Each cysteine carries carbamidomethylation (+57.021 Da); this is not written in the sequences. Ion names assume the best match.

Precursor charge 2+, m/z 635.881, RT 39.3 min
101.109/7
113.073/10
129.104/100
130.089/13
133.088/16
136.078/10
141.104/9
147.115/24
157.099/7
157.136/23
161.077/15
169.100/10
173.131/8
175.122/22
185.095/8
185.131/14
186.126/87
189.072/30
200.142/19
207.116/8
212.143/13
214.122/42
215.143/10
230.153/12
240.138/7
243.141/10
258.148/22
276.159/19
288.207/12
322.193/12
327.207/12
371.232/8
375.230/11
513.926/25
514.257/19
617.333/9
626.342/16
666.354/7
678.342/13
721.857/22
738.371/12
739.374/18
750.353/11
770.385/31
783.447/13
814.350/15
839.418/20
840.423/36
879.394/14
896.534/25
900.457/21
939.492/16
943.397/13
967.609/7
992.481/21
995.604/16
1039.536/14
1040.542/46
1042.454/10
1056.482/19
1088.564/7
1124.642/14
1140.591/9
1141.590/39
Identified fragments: 147.12 (y1+ +K), 276.16 (y2+ +E), 375.23 (y3+ +V), 783.45 (b7+), 896.53 (b8+ +I), 995.60 (b9+ +V), 1124.64 (b10+ +E), 129.10 (y1-H2O+), 130.09 (y1-NH3+), 258.15 (y2-H2O+), 967.61 (a9+), 101.11 (imm. K)
Peptide: VIRDELGIVEK
ID confidence: 90%
Elemental formula: C56H99N15O18
Backbone bonds with an ion: 4 of 10
Protein: Bifunctional protein GlmU (glmU, A0AAW8R9D3)
Species: Carnobacterium divergens

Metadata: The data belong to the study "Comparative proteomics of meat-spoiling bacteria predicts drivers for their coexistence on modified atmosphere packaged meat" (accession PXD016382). Sample conditions: material: bacterial cells; medium: meat simulation medium; time: exponential growth phase. Protease for the digest: trypsin. Setup: Q Exactive HF-X, HCD.